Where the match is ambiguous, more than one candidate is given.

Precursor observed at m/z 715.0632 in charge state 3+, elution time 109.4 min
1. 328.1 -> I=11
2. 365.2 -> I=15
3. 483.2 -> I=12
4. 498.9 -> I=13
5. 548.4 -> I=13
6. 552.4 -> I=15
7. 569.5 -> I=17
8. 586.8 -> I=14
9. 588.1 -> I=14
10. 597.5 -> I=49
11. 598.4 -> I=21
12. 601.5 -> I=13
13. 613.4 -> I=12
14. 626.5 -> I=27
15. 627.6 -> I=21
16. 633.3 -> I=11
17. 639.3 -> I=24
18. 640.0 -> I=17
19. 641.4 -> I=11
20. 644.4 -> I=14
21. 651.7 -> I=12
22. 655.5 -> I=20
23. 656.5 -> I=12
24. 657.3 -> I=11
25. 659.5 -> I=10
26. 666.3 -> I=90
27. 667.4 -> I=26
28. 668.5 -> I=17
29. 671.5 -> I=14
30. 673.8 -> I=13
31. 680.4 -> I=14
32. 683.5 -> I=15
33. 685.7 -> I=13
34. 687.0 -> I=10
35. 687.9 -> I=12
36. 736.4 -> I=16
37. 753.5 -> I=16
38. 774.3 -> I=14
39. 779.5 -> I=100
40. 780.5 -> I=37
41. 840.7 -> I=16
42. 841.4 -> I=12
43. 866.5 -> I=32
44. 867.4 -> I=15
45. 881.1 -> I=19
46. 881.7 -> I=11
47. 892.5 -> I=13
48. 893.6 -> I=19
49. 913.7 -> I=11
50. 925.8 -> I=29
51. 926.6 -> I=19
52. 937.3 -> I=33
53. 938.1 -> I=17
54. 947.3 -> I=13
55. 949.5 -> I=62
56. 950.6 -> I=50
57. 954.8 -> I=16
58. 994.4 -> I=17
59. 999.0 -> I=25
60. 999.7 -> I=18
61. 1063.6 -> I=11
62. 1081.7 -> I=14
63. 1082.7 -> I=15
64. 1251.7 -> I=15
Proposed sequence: GVNPTQGVISQLGLIDSVAFK
Conf.: 99%
Other possibilities: none found
Monoisotopic mass: 2142.1685 Da
Share of listed intensity explained: 50%
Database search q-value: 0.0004
Precursor neutral mass: 2142.168 Da
Assignments: [(365.2, "y3"), (597.5, "b12^2 or b6"), (626.5, "b13^2"), (666.3, "y6"), (667.4, "y6 13C"), (753.5, "b8"), (774.3, "y15^2"), (779.5, "y7"), (780.5, "y7 13C"), (840.7, "b17^2"), (866.5, "b9"), (867.4, "b9 13C"), (881.1, "b18-H2O^2"), (892.5, "y8"), (925.8, "b19^2"), (937.3, "y18^2"), (949.5, "y9"), (999.0, "b20^2"), (1063.6, "b11-H2O"), (1081.7, "b11"), (1251.7, "b13")]

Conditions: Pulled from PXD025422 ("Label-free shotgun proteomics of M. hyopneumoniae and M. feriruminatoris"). The study's record names Mesomycoplasma hyopneumoniae 232 and Mycoplasma feriruminatoris. The sample was digested using trypsin. MS instrument: LTQ Orbitrap Velos | fragmentation: CID. Fragment tolerance: 0.5 m/z.